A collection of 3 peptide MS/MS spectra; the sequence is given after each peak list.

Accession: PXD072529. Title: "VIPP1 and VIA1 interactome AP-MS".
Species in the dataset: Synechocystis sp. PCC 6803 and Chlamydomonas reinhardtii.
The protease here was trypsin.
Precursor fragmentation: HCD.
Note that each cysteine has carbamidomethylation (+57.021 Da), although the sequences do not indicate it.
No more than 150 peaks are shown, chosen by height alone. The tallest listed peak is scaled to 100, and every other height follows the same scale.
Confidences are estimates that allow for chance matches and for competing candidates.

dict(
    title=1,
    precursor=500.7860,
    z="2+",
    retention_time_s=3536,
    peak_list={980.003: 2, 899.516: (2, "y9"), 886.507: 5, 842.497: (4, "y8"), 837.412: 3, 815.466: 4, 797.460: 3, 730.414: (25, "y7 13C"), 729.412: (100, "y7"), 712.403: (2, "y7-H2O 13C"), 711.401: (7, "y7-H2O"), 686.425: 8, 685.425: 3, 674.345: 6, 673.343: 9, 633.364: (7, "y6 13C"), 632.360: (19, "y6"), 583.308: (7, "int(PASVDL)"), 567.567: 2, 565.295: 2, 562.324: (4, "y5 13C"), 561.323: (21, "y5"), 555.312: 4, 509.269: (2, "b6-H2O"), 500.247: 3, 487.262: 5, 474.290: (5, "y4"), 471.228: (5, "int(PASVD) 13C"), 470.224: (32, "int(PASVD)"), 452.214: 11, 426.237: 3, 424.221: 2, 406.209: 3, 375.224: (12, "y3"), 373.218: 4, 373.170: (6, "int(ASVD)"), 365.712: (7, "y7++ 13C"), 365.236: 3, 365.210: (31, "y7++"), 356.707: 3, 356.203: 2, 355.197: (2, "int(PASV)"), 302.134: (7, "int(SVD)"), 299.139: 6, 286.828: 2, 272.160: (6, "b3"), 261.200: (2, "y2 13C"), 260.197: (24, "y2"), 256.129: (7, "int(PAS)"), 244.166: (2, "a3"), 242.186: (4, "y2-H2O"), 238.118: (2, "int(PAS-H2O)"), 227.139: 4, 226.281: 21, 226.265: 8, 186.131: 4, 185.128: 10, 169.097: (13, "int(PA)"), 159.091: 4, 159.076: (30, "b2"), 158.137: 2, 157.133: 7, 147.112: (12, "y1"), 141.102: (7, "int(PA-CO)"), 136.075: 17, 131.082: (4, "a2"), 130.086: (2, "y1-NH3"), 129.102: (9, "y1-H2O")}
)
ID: TGLPASVDLK
ID confidence: 0.99
Modifications: none
Residues the ladder does not order: none

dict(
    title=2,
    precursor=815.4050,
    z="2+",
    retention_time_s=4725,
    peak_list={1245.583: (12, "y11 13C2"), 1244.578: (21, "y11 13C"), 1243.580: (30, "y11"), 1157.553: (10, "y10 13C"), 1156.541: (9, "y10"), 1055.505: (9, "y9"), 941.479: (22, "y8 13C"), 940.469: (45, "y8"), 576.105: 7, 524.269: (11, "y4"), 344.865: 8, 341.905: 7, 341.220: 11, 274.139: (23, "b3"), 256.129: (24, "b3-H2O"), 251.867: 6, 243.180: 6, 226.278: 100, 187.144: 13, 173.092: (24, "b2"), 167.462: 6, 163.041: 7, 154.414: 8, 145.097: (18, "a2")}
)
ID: TATLSTDPTFATFEK
ID confidence: 0.99
Modifications: none
Residues the ladder does not order: T1-A2, P8-A11, T12-K15

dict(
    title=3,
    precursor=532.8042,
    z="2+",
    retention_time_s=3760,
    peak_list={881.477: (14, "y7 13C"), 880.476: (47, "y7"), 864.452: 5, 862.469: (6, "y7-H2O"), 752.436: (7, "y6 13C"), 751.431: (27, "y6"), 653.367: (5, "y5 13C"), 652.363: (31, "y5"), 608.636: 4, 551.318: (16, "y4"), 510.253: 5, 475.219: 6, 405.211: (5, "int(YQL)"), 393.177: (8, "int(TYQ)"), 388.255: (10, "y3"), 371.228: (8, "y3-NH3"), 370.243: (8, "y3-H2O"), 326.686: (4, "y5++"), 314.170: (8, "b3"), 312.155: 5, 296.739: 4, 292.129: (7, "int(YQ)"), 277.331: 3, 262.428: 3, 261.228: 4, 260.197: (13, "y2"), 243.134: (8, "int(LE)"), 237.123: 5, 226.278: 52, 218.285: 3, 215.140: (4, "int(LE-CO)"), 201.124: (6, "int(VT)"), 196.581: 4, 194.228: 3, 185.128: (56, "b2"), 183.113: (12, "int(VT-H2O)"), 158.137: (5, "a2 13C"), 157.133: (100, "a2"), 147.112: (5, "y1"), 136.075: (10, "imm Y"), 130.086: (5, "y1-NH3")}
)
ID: ALEVTYQLK
ID confidence: 0.99
Modifications: none
Residues the ladder does not order: A1-L2